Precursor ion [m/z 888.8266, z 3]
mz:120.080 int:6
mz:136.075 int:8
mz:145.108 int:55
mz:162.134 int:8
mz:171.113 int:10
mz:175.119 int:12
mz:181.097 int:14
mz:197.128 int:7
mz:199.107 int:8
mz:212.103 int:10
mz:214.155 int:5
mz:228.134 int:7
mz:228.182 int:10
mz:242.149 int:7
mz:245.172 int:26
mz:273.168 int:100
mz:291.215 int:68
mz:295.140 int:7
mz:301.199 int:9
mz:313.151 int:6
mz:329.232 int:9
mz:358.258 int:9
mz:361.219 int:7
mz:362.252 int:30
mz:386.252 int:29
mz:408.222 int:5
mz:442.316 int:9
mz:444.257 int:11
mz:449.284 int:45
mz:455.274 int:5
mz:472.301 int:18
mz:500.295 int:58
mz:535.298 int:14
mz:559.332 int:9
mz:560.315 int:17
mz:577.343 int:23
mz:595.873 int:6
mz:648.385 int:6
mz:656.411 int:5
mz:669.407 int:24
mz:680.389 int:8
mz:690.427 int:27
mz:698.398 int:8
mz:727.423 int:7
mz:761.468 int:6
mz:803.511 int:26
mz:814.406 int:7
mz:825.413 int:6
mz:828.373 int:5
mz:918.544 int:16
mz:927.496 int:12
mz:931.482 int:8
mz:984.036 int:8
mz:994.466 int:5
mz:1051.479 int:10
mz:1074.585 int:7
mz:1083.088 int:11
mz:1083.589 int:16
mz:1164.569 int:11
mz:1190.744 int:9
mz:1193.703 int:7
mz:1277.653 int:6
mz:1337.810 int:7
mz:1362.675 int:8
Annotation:
imm(F) 120.080
whole tag 145.108
internal LG 171.113
internal PT-H2O 181.097
internal PT 199.107
internal NP 212.103
internal LQ-CO 214.155
internal IN 228.134
internal LQ 242.149
a1 245.172
b1 273.168
y1 291.215
internal NPT-H2O 295.140
internal NPT 313.151
a2 358.258
y2 362.252
b2 386.252
y3 449.284
a3 472.301
b3 500.295
internal DFK[iTRAQ4plex] 535.298
y4-H2O 559.332
y4-NH3 560.315
y4 577.343
y8^2 595.873
internal FK[iTRAQ4plex]DL 648.385
y9^2 669.407
b5-H2O 680.389
y5 690.427
b5 698.398
y6 803.511
y7 918.544
y14^2 927.496
b14^2 931.482
y15^2 984.036
y17-NH3^2 1074.585
y17^2 1083.088
b9 1083.589
y8 1190.744
y9 1337.810
Top candidate: [iTRAQ4plex]-QINPTLGSQEDFK[iTRAQ4plex]DLLQSAK[iTRAQ4plex]
Posterior probability: 0.99
Chemical formula: C109[13C]9H194N29[15N]3O37 | Theoretical neutral mass: 2663.4496 Da | Mass error: +3.2 ppm | From protein: Amino acid transporter heavy chain SLC3A2 (Slc3a2, P10852) | Residues: 172-191 | Taxon: Mus musculus | Neutral mass: 2663.458 Da | Order not shown by the fragments: P4-T5, G7-Q9, E10-D11

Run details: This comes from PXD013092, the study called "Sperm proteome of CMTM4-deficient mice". Source organism: Mus musculus. Conditions of this sample: material: sperm; itraq mix: Cmtm4 knockout and wild type. Proteolysis: trypsin. The measurements were made on Q Exactive.